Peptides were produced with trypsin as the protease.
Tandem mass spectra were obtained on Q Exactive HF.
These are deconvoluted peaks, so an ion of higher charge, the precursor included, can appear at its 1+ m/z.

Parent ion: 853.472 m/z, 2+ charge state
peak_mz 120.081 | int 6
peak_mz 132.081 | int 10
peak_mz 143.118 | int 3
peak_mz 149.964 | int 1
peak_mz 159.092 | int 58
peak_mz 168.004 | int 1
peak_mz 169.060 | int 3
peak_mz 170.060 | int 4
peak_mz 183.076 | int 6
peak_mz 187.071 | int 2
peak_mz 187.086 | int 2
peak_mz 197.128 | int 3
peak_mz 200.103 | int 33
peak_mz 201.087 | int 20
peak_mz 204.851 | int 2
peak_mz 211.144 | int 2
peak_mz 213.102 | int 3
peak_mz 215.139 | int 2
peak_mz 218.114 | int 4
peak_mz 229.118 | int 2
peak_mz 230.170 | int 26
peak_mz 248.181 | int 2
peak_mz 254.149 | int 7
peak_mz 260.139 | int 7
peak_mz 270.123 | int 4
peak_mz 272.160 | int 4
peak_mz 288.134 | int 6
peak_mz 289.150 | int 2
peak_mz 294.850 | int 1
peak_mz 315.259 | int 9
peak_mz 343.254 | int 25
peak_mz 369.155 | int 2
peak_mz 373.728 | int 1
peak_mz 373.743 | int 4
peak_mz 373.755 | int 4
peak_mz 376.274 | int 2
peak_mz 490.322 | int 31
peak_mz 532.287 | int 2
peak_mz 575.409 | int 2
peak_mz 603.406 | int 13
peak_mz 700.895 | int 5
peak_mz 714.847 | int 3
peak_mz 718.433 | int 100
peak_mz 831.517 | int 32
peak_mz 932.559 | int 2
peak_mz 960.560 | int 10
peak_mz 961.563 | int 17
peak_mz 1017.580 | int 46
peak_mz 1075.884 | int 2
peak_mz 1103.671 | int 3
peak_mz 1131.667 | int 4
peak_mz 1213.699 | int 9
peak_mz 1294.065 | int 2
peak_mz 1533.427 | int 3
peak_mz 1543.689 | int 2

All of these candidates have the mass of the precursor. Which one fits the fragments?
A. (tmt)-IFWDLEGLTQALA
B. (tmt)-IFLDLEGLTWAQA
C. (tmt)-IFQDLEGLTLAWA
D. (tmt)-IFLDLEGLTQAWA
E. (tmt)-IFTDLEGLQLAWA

(tmt)-IFLDLEGLTWAQA, option B. Looking at matched b and y ions, we get 2 for A, 9 for B, 2 for C, 7 for D and 2 for E.

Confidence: secure, 99%
Peak labels: 218.114 y2, 289.150 y3, 343.254 b1, 490.322 b2, 603.406 b3, 718.433 b4, 831.517 b5, 960.560 b6, 1017.580 b7, 200.103 y2-H2O, 201.087 y2-NH3, 1213.699 b9-H2O, 315.259 a1, 575.409 a3, 932.559 a6, 169.060 int(EG-H2O), 187.071 int(EG), 197.128 int(LT-H2O), 215.139 int(LT), 229.118 int(LD), 254.149 int(GLT-H2O), 260.139 int(TW-CO), 270.123 int(TW-H2O), 272.160 int(GLT), 288.134 int(TW), 120.081 imm(F), 159.092 imm(W), 230.170 intact tag